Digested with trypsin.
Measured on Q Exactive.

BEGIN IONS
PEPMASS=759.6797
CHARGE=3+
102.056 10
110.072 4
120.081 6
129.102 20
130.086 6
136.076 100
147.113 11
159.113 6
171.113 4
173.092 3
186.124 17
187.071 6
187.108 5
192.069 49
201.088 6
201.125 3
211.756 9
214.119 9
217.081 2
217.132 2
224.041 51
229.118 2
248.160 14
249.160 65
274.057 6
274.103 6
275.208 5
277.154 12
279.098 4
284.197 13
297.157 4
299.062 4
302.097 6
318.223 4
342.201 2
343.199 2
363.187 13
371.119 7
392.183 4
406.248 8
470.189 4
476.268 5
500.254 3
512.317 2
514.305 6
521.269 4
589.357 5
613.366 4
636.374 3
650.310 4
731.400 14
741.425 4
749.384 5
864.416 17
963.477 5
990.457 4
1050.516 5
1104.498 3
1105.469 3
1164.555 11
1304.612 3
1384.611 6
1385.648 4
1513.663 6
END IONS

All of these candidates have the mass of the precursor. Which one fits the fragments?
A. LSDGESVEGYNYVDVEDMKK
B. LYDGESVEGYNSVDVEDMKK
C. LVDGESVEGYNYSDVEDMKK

Answer B: LYDGESVEGYNSVDVEDMKK.

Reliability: 99%
Marked peaks:
  147.113 y1
  275.208 y2
  406.248 y3
  521.269 y4
  650.310 y5
  749.384 y6
  864.416 y7
  963.477 y8
  1050.516 y9
  1164.555 y10
  1513.663 y13
  277.154 b2
  392.183 b3
  129.102 y1-H2O
  130.086 y1-NH3
  249.160 a2
  159.113 int. SV-CO
  187.071 int. GE
  187.108 int. SV
  201.125 int. VE-CO
  217.081 int. ES
  229.118 int. VE
  274.103 int. GES
  279.098 int. YD
  302.097 int. DGE
  102.056 immonium E
  136.076 immonium Y